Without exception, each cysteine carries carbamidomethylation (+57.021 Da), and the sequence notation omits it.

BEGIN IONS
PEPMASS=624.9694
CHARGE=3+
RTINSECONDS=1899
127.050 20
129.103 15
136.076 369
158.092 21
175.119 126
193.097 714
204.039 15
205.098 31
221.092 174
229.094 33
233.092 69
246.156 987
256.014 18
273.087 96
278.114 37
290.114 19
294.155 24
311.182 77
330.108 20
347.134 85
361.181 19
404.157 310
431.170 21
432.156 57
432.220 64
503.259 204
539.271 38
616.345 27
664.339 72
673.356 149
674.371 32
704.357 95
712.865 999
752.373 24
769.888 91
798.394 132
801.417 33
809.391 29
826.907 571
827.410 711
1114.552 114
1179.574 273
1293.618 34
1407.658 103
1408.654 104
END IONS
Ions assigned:
175.119,y1
246.156,y2
361.181,y3
432.220,y4
503.259,y5
616.345,y6
673.356,y7
801.417,y8
1114.552,y11
664.339,y13 2+
712.865,y14 2+
769.888,y15 2+
798.394,y16 2+
826.907,y17 2+
221.092,b2
278.114,b3
158.092,y1-NH3
704.357,y14-NH3 2+
431.170,b5-H2O
432.156,b5-NH3
193.097,a2
229.094,internal GGN
311.182,internal PGR
136.076,imm(Y)
674.371,y7 M+1
827.410,y17 2+ M+1
Peptide candidates:
  GYGGNPGRPSEQGLAADAR 99%
Mods: none; Theoretical neutral mass: 1871.8874 Da; Error: -0.6 ppm; Bond coverage: 14 of 18; Order not shown by the fragments: G1-Y2, G7-R8, P9-E11

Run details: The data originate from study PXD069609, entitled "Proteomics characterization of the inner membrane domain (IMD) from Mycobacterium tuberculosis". Biological source: Mycobacterium tuberculosis TBR27. Sample details: material: inner membrane domain fraction; medium: Middlebrook 7H9 with OADC. Digestion protease: trypsin. The spectra were recorded on Q Exactive.